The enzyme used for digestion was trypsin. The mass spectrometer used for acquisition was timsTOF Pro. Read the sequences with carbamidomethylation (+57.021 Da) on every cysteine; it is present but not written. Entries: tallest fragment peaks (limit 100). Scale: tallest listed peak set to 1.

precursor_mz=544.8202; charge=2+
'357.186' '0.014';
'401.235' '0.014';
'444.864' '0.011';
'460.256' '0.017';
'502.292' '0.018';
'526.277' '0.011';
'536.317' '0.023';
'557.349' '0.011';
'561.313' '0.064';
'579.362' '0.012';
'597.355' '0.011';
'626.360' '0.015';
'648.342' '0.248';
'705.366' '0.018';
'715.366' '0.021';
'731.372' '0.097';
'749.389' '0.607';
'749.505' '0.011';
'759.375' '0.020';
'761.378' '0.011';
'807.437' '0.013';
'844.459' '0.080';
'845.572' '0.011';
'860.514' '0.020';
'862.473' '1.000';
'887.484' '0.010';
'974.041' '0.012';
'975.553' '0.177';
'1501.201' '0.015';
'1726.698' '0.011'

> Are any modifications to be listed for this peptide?
No modification to report.

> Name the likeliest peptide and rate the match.
ILLTSTVWR (almost certain, 99%)

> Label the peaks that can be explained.
561.313: y4
648.342: y5
731.372: y6-H2O
749.389: y6
844.459: y7-H2O
862.473: y7
975.553: y8

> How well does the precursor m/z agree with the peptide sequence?
The theoretical value, m/z 544.8268, yields a relative error of -12.1 ppm.

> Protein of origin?
Phosphoketolase (PDIGIT_LOCUS8069, A0A9W4UGN9), residues 545 to 553.

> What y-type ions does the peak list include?
y4, y5, y6, y7 and y8.